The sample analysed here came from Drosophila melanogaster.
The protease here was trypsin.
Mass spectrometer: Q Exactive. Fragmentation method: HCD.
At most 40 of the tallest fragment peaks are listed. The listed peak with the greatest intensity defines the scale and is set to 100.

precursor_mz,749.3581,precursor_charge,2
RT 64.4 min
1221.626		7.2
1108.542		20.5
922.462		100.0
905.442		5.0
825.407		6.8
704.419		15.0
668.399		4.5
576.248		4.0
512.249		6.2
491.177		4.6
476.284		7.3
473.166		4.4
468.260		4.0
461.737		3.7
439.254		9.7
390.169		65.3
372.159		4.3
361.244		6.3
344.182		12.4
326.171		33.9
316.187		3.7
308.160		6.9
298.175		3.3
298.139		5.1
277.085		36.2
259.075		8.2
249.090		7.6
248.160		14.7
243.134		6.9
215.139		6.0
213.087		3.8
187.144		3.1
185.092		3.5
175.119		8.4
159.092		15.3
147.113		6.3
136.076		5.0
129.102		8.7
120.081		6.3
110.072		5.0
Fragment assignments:
y1 +R 175.119
y4 +TSI 476.284
y7 +GYE 825.407
y8 +P 922.462
y8²⁺ 461.737
y9 +W 1108.542
y10 +L 1221.626
b2 +M[Oxidation]E 277.085
b3 +L 390.169
b4 +W 576.248
y8-NH3 905.442
b2-CH4SO 213.087
b2-H2O 259.075
b3-CH4SO 326.171
b3-H2O 372.159
b4-CH4SO 512.249
a2 249.090
internal EL-CO 215.139
internal EL 243.134
Y immonium 136.076
W immonium 159.092
Rank 1: M[Oxidation]ELWPGYETSIR (prob. 99%)
Molecular formula: C67H100N16O21S
Calculated monoisotopic mass: 1496.6970 Da
Mass error: +3.1 ppm
Bond coverage: 6 of 11
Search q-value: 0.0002
Organism: Drosophila melanogaster
Measured neutral mass: 1496.702 Da